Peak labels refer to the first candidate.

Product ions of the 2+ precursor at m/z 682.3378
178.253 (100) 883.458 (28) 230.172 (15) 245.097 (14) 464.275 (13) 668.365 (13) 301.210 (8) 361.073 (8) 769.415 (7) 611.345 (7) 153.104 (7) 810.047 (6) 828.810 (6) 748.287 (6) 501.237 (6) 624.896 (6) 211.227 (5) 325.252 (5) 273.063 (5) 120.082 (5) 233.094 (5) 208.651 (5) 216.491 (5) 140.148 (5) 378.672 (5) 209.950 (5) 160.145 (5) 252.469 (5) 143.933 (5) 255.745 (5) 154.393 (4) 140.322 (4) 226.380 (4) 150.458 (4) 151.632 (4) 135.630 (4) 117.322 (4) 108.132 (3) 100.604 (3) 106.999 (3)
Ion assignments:
301.210,b1 +(+229.16)-A
464.275,b2 +Y
611.345,b3 +F
668.365,b4 +G
769.415,b5 +T
883.458,b6 +N
120.082,imm F
230.172,tag ion
Candidate sequences:
1. (+229.16)-AYFGTNPM(+15.99)AF	very likely
2. (+229.16)-AYFGTNP(+15.99)MAF	long shot
The doubt is over which residue is modified.
Modified residues: a TMT 6/10/11-plex tag on the N-terminus and oxidation on M8
Formula: C61[13C]4H91N12[15N]O17S
Theoretical neutral mass: 1362.6481 Da
Error: +9.5 ppm
Intensity explained: 27%
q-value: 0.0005
Measured neutral mass: 1362.661 Da
Termini: one end was not made by the enzyme
Residues the ladder does not order: P7-F10

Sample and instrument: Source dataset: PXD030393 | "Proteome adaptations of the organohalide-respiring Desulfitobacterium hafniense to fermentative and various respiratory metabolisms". Species of origin: Desulfitobacterium hafniense DCB-2. Sample details: strain: DCB-2; material: cells; extract: OFF-Gel peptide fraction; fraction: 03. The protease here was trypsin. Mass spectrometer Orbitrap Fusion Lumos, fragmentation HCD.